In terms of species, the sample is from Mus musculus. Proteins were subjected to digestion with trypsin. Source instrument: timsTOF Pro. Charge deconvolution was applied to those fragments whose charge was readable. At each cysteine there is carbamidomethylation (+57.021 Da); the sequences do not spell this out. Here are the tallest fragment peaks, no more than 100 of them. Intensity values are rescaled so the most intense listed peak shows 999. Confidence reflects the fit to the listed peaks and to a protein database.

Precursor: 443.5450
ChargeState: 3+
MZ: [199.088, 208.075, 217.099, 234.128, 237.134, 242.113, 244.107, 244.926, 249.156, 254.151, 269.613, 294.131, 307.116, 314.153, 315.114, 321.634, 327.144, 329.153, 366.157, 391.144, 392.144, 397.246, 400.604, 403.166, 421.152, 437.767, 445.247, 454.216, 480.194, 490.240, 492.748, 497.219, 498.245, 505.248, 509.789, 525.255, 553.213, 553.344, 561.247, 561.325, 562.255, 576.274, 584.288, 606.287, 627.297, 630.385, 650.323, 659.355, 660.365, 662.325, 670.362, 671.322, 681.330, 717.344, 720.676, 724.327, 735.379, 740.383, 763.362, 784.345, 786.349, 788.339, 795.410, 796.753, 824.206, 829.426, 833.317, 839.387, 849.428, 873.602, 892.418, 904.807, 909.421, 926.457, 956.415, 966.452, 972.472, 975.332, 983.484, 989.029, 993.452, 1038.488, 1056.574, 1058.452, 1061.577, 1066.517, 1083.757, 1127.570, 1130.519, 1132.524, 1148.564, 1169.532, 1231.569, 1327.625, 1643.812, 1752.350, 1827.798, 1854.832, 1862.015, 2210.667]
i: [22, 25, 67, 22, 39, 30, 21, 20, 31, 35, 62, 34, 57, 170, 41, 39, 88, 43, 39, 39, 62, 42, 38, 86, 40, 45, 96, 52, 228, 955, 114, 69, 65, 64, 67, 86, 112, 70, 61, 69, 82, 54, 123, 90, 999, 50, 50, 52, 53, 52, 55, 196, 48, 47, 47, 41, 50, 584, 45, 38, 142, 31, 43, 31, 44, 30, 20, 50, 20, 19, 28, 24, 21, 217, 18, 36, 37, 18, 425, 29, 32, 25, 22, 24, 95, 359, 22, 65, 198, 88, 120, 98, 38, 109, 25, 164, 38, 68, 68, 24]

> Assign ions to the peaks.
y4 627.297; y3 490.240; y5 740.383; y7 983.484; y8-CH4SO 1066.517; y6 926.457; y8 1130.519; y4^2 314.153; b4 403.166; b7 839.387; int M[+15.9949]GW 391.144; y9 1231.569; y7-NH3 966.452; int GW 244.107

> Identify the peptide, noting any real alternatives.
{"PTM[+15.9949]GWLHWER": "99%"}

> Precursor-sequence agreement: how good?
The theoretical m/z is 443.5450, which gives an error of 0.0 ppm.

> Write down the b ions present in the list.
b4 and b7.